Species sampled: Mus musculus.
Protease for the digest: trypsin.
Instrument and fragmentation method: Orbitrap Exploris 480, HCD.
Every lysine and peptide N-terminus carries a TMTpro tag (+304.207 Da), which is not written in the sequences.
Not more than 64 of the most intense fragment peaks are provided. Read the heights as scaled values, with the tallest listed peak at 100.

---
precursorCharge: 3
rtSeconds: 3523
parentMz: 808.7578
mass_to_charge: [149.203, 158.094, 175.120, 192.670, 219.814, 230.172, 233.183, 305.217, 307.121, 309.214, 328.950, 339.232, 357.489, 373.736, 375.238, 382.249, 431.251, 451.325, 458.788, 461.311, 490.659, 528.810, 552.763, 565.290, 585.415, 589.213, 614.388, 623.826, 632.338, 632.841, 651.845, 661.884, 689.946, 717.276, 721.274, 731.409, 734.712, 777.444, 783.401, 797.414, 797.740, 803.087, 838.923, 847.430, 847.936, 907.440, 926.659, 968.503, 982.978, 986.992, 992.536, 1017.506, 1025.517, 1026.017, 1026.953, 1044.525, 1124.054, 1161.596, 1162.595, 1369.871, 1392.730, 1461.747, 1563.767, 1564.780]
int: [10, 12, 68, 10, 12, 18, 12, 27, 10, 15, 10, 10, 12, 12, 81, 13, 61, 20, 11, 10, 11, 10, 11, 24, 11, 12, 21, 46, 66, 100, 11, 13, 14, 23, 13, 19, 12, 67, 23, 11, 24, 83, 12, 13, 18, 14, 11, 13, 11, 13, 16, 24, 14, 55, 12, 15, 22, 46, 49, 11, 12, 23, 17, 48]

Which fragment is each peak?
y1 at 175.120 | y3 at 375.238 | y6 at 731.409 | y10 at 1161.596 | y14 at 1563.767 | b2²⁺ at 309.214 | b3²⁺ at 373.736 | b4²⁺ at 431.251 | b8²⁺ at 632.338 | b11²⁺ at 783.401 | b12²⁺ at 847.430 | b15²⁺ at 1025.517 | y1-NH3 at 158.094 | b8-NH3²⁺ at 623.826 | b12-NH3²⁺ at 838.923 | prec-NH3³⁺ at 803.087 | cleaved tag at 305.217 | b8²⁺ 13C at 632.841 | b12²⁺ 13C at 847.936 | y10 13C at 1162.595

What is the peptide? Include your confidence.
* RREDSLSDSSQQLQDSLR: 99%

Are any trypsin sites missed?
2; cleavage was missed after R1 and R2.

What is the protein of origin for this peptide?
ELKS/Rab6-interacting/CAST family member 1 (Erc1, Q99MI1), residues 820 to 837.

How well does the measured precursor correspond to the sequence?
The error is +7.8 ppm relative to the theoretical m/z of 808.7515.

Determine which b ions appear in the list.
b2, b3, b4, b8, b11, b12 and b15.